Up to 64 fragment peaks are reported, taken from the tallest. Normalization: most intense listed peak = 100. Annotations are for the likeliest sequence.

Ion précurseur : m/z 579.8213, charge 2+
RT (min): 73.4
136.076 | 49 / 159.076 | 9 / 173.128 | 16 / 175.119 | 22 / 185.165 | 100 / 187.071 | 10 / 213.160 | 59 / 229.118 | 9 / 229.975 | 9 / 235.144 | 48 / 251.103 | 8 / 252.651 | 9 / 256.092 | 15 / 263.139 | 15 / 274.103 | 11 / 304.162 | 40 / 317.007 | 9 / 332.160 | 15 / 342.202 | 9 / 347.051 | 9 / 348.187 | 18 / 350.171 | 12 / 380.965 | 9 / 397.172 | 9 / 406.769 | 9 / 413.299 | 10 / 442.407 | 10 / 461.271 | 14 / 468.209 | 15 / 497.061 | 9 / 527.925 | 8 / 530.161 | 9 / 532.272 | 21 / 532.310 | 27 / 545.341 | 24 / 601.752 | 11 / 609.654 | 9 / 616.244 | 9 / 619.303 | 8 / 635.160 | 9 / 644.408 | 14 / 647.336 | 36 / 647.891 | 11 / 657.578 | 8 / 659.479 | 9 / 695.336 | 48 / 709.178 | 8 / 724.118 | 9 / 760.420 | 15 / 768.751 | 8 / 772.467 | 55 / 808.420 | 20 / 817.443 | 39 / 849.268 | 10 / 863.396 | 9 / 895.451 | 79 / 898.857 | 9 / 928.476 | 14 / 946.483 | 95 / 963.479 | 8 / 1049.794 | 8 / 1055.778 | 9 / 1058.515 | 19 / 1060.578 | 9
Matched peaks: 348.187 y3 +NSK; 461.271 y4 +L; 532.310 y5 +A; 647.336 y6 +D; 760.420 y7 +L; 817.443 y8 +G; 946.483 y9 +E; 213.160 b2 +VL; 342.202 b3 +E; 928.476 y9-H2O; 185.165 a2
Match: VLEGLDALNSK (0.99)
Formula: C50H87N13O18
Mass error: -1.0 ppm
Bonds covered: 7 of 10
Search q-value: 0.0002
Protein: Uncharacterized protein (CHLRE_07g345500v5, A0A2K3DKY9)
Species: Chlamydomonas reinhardtii
Precursor neutral mass: 1157.628 Da
Stretches of unproven order: V1-L2, N9-K11

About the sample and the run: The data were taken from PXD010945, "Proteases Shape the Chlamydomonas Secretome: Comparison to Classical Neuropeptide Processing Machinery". The sample was obtained from Chlamydomonas reinhardtii. Conditions of this sample: material: soluble secretome of mating gametes; extract: SDS-PAGE gel slice, tryptic digest. Proteolytic enzyme: trypsin. Instrument used: Orbitrap Fusion.